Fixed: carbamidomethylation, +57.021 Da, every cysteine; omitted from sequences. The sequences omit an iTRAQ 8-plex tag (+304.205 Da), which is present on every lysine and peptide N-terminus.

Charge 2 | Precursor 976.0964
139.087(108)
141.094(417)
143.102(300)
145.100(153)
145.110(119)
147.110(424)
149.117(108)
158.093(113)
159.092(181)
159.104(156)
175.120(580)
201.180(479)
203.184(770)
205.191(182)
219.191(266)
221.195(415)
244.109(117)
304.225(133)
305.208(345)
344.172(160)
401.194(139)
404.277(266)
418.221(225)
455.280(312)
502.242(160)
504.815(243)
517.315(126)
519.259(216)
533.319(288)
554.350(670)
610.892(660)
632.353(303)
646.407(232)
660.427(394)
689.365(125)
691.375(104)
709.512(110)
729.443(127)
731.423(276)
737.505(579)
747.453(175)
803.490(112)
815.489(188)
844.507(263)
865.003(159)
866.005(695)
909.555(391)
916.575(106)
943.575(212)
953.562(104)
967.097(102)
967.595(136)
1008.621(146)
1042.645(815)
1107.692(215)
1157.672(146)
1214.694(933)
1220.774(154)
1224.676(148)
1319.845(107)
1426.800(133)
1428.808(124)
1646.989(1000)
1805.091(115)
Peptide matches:
1) KGDVVIVLTGWR | 99%
Elemental formula: C76[13C]14H151N23[15N]2O22; Monoisotopic mass: 1950.1876 Da; Precursor error: -4.8 ppm; Protein: Pyruvate kinase (PKM, A0A0B8S031); Protein positions: 505-516
What each peak is: 158.093 is y1-17; 159.092 is imm(W); 175.120 is y1; 244.109 is internal GW; 344.172 is y2-17; 401.194 is y3-17; 418.221 is y3; 502.242 is y4-17; 519.259 is y4; 610.892 is b6^2; 632.353 is y5; 660.427 is b7^2; 709.512 is a1; 731.423 is y6; 737.505 is b1; 844.507 is y7; 909.555 is b3; 943.575 is y8; 967.097 is precursor-18^2; 967.595 is precursor-17^2; 1008.621 is b4; 1042.645 is y9; 1107.692 is b5; 1157.672 is y10; 1214.694 is y11; 1220.774 is b6; 1319.845 is b7

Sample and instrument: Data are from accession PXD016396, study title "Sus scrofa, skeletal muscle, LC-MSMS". The sample was prepared from Sus scrofa domesticus. The sample: run type: fraction series; strain: Duroc x Landrace x Large White crossbred; material: longissimus dorsi skeletal muscle; multiplexed diets: control (1.31% lysine), lysine deficiency (0.83% lysine), lysine rescue, pooled reference; fraction: 12. Proteins were subjected to digestion with trypsin. The instrument was Orbitrap Fusion, and the fragmentation method was HCD.